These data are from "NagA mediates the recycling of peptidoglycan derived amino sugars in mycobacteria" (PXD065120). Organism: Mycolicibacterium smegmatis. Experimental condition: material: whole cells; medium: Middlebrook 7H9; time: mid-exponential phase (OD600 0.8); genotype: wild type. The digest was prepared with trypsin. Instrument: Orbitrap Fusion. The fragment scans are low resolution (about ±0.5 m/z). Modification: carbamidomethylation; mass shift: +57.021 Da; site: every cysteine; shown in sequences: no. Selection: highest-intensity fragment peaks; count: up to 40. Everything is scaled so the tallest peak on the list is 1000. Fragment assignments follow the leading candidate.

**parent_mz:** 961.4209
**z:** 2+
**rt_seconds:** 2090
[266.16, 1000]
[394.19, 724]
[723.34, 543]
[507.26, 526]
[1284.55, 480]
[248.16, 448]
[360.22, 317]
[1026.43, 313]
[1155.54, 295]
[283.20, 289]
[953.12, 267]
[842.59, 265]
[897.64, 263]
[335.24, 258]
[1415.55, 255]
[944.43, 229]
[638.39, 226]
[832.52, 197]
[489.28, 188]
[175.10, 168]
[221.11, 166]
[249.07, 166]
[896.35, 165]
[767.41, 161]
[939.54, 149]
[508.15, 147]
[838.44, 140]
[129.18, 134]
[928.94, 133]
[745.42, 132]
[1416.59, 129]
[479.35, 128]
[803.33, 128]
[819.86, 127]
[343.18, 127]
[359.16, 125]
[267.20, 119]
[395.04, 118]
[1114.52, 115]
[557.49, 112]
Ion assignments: 129.18 b2; 175.10 y1; 248.16 b3-H2O; 266.16 b3; 343.18 y3-NH3; 360.22 y3; 394.19 b4; 395.04 b4 isotope; 479.35 a5; 489.28 y4 or b5-H2O; 507.26 b5; 508.15 b5 isotope; 638.39 b6; 723.34 y6; 767.41 b7; 819.86 y14-H2O++; 838.44 y7; 896.35 b8; 897.64 y15++; 939.54 y8; 1026.43 y9; 1155.54 y10; 1284.55 y11; 1415.55 y12
Candidate: GAHQLMEESTDAYEQGR
Match probability: 99%
PTMs: none
Share of listed intensity explained: 72%
Backbone bonds with an ion: 12 of 16
Protein match: Cysteine desulfurase (csd, I7FDC2)
Species: Mycolicibacterium smegmatis
Precursor neutral mass: 1920.827 Da
Residues whose order the peaks leave open: G1-A2, A12-E14, Q15-G16